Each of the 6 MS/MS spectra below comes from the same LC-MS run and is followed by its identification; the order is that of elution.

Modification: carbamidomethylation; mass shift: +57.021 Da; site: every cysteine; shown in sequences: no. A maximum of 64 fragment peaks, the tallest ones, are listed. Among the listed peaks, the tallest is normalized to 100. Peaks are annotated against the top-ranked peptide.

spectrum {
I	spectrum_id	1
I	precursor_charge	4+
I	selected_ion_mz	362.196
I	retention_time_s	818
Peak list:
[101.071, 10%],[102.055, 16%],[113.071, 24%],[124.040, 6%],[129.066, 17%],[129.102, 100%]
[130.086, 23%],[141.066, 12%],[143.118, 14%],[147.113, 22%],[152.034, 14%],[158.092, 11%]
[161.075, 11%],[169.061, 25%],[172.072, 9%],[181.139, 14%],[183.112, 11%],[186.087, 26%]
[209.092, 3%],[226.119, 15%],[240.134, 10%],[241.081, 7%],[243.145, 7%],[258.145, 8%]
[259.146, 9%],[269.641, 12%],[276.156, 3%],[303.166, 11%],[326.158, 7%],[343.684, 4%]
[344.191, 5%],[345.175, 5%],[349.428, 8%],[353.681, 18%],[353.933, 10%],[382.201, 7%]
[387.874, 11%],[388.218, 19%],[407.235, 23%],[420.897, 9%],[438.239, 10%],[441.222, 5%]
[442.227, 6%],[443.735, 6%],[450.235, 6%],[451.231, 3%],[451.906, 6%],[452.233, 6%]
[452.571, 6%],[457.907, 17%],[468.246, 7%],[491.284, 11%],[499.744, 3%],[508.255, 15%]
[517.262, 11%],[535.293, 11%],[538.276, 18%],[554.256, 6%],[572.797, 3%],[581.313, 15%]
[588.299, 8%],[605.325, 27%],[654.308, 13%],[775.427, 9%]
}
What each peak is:
101.071,Q immonium
102.055,E immonium
129.102,y1-18
130.086,y1-17
147.113,y1
158.092,a2
169.061,b2-17
186.087,b2
258.145,y2-18
259.146,y7^3+
276.156,y2
303.166,y5^2+
345.175,y9^3+
387.874,y10^3+
388.218,y7^2+
420.897,y11^3+
443.735,y8-18^2+
491.284,y4
508.255,y9-18^2+
517.262,y9^2+
572.797,y10-17^2+
581.313,y10^2+
588.299,y5-17
605.325,y5
654.308,b6-17
775.427,y7
Sequence: GQVKEEGINKSEK
Reliability: confident
Bonds covered: 8 of 12 | Species: Homo sapiens

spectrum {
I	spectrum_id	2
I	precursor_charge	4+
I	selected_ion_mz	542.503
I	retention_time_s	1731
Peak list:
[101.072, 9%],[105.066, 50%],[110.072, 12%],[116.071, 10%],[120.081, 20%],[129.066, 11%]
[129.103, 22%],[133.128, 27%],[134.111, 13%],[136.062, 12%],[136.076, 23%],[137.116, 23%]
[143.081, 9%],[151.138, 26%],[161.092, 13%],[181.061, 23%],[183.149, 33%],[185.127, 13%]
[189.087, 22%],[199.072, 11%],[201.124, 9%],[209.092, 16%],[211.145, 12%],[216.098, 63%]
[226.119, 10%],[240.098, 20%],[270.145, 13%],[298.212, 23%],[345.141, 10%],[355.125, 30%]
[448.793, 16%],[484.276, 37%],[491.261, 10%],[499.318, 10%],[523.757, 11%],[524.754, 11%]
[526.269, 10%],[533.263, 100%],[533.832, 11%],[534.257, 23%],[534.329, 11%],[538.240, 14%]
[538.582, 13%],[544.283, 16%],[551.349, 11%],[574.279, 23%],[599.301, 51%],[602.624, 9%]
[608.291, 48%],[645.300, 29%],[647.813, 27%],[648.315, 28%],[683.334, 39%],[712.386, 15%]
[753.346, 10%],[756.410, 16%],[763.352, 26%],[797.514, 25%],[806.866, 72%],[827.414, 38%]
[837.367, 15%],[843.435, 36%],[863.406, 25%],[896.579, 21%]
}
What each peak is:
101.072,Q immonium
110.072,H immonium
120.081,F immonium
199.072,b2-17
216.098,b2
345.141,b3
523.757,y8^2+
574.279,y9^2+
608.291,y15^3+
647.813,y10^2+
648.315,y10^2+ iso1
683.334,y11^2+
753.346,y6
763.352,y12^2+
806.866,y13^2+
863.406,y14^2+
Sequence: SQEPLSCAFTHRPCSHPR
Reliability: confident
Bonds covered: 10 of 17 | Species: Homo sapiens

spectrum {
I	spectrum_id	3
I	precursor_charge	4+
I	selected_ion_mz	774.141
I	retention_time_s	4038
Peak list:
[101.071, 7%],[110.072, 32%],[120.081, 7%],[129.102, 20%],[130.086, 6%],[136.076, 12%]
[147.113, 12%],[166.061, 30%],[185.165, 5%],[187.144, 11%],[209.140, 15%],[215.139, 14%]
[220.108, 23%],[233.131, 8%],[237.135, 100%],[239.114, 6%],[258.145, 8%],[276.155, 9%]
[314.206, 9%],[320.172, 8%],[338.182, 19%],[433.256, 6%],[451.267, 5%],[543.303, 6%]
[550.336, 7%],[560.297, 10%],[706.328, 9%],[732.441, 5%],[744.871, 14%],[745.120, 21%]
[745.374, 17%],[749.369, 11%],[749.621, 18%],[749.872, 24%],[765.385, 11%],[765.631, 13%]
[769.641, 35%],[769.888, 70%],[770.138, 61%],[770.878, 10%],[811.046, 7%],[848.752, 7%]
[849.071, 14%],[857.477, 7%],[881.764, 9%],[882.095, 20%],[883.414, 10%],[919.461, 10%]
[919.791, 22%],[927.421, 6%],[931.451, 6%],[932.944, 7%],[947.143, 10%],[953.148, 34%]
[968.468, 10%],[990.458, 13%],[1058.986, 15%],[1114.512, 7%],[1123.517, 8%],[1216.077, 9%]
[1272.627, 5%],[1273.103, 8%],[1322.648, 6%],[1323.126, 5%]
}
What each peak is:
101.071,Q immonium
110.072,H immonium
129.102,y1-18
130.086,y1-17
147.113,y1
187.144,internal TI-28
209.140,a2
215.139,internal TI
237.135,b2
239.114,internal HT
258.145,y2-18
276.155,y2
314.206,internal TIV
320.172,b3-18
338.182,b3
433.256,b4-18
451.267,b4
550.336,b5
560.297,y9^2+
706.328,y17^3+
732.441,b7-18
749.369,y25^4+
749.621,y25^4+ iso1
749.872,y25^4+ iso2
769.641,prec-18^4+
769.888,prec-17^4+
770.138,prec-17^4+ iso1
811.046,y20^3+
848.752,y21^3+
881.764,y22^3+
882.095,y22^3+ iso1
919.461,y23^3+
919.791,y23^3+ iso1
932.944,y15^2+
953.148,y24^3+
990.458,y16^2+
1058.986,y17^2+
1114.512,y18-17^2+
1216.077,y20^2+
Sequence: VHTIVISVQHDEEVCLDEMRDALKEK
Reliability: fairly confident
Bonds covered: 12 of 25 | Species: Homo sapiens

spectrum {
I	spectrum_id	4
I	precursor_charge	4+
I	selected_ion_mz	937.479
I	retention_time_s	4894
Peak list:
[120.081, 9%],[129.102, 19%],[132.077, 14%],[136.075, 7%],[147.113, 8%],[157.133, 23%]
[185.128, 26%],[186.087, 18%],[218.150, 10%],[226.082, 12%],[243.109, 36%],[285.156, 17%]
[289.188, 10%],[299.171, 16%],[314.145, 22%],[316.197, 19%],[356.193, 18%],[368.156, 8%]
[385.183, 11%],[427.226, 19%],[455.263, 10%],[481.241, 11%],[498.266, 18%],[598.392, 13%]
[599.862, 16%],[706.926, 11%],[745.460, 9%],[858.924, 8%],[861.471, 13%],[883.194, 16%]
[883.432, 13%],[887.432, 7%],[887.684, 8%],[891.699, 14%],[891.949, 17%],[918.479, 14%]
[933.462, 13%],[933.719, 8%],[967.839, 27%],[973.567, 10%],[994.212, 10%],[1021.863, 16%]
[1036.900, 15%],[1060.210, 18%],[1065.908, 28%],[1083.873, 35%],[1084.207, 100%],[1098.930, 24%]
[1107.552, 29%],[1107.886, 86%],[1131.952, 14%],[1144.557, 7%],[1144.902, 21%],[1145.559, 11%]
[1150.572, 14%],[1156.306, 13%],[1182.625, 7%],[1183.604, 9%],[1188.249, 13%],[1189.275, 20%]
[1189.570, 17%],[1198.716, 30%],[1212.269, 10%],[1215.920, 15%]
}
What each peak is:
120.081,F immonium
129.102,y1-18
136.075,Y immonium
147.113,y1
157.133,a2
185.128,b2
218.150,y2
289.188,y3
299.171,b3
314.145,internal ANQ
385.183,internal ANQA
427.226,b4
481.241,b5-17
498.266,b5
598.392,y6
599.862,y11^2+
706.926,y13^2+
745.460,y7
918.479,y24^3+
973.567,y9
1021.863,y26^3+
1060.210,y27^3+
1083.873,y28^3+
1084.207,y28^3+ iso1
1107.552,y29^3+
1107.886,y29^3+ iso1
1188.249,y31^3+
1198.716,y11
Sequence: LANQAADYFGDAFKQCQYKDTLPKEVFPVLAAK
Reliability: fairly confident
Bonds covered: 15 of 32 | Species: Homo sapiens

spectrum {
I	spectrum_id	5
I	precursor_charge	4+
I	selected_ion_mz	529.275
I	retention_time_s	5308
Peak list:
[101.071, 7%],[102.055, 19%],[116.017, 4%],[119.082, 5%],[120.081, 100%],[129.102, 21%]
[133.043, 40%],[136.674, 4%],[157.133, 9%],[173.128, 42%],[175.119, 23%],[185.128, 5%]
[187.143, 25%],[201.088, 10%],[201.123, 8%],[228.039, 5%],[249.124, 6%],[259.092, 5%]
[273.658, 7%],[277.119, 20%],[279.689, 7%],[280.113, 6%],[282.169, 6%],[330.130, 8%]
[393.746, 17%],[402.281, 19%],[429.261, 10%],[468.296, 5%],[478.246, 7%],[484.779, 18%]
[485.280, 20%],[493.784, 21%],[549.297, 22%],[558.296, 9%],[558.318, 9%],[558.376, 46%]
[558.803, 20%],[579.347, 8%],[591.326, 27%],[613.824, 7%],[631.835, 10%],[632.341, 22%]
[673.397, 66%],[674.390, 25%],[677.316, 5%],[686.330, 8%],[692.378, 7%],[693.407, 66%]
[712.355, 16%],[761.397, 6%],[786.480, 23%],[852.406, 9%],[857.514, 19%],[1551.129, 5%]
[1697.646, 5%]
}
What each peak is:
102.055,E immonium
120.081,F immonium
133.043,C(cam) immonium
157.133,internal AL-28
175.119,y1
185.128,internal AL
201.088,internal EA
249.124,internal FE-28
259.092,internal EE
277.119,internal FE
279.689,y5^2+
330.130,internal EEA
393.746,y7^2+
402.281,y3
429.261,y8^2+
478.246,b3
484.779,y9-18^2+
485.280,y9-18^2+ iso1
493.784,y9^2+
549.297,y10-18^2+
558.296,y10^2+
558.376,y5
591.326,b4
631.835,y11^2+
673.397,y6
692.378,b5
786.480,y7
852.406,b6
857.514,y8
Sequence: KYWLTCFEEALDGVVKR
Reliability: confident
Bonds covered: 12 of 16 | Species: Homo sapiens

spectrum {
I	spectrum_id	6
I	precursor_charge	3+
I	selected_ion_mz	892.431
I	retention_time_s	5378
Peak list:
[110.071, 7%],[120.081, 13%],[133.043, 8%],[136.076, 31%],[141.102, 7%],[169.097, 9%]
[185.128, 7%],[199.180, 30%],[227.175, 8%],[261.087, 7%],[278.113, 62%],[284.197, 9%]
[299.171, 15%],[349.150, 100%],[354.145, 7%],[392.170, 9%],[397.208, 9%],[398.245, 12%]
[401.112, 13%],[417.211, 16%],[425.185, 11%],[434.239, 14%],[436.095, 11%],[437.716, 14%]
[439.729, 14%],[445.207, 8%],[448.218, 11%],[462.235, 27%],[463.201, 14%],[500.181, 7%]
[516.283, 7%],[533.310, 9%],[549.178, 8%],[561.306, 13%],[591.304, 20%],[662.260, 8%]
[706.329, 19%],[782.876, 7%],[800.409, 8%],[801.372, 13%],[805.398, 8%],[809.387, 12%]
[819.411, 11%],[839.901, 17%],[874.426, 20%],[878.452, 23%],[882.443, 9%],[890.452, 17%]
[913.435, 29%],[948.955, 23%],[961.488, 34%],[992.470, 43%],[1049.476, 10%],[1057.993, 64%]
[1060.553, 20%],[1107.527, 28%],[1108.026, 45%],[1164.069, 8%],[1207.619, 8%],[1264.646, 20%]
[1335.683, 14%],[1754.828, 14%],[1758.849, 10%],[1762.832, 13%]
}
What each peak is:
120.081,F immonium
133.043,C(cam) immonium
136.076,Y immonium
185.128,internal AL
261.087,b2-17
278.113,b2
284.197,internal ALV
299.171,internal NAL
349.150,b3
392.170,y3
434.239,a4
445.207,b4-17
462.235,b4
463.201,y4
533.310,a5
561.306,b5
591.304,y5
706.329,y6
782.876,y15^2+
819.411,y7
839.901,y16^2+
890.452,y8
913.435,y17^2+
948.955,y18^2+
961.488,y9
992.470,y19^2+
1049.476,y20-17^2+
1057.993,y20^2+
1060.553,y10
1107.527,y21^2+
1108.026,y21^2+ iso1
1164.069,y22^2+
1207.619,y11
1264.646,y12
1335.683,y13
Sequence: YNALVMSAFNNDAGFVAALDKACGR
Reliability: confident
Bonds covered: 20 of 24 | Species: Homo sapiens

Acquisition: The origin of the sample is Homo sapiens. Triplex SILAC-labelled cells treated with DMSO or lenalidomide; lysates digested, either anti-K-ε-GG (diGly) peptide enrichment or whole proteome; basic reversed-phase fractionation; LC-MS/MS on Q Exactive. Experimental condition: extract: whole proteome; method: triplex SILAC (light/medium/heavy), basic reversed-phase fractionation, Q Exactive; silac mix: light lenalidomide 1 uM, medium lenalidomide 10 uM, heavy DMSO; fraction: 04. Cleaved with trypsin. Tandem mass spectra were obtained by HCD.